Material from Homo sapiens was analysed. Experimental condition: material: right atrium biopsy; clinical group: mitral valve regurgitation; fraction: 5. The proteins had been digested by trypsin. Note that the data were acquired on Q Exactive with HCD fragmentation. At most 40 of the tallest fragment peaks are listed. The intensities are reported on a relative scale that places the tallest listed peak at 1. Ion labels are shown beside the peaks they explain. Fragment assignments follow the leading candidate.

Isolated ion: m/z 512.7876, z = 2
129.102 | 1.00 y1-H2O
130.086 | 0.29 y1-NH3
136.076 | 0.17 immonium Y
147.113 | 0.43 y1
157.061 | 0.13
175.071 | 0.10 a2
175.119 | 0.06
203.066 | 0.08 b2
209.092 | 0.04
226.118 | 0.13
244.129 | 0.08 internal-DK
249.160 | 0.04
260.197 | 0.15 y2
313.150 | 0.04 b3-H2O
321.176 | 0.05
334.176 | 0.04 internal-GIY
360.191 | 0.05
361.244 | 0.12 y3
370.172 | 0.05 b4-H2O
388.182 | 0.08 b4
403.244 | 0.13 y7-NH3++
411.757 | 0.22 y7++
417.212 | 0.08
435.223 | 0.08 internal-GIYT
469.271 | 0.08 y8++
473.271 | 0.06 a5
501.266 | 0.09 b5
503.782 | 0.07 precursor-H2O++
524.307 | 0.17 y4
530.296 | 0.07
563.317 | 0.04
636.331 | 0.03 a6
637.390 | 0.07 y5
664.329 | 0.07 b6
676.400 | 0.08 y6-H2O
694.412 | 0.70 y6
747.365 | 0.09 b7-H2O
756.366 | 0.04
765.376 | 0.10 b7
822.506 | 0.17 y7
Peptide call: SDKGIYTLK (firm, 99%)
Molecular formula: C46H77N11O15; Precursor error: +0.6 ppm; Cleavages seen: 8 of 8; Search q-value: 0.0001; Protein match: Titin (TTN, Q8WZ42); Residues: 14387-14395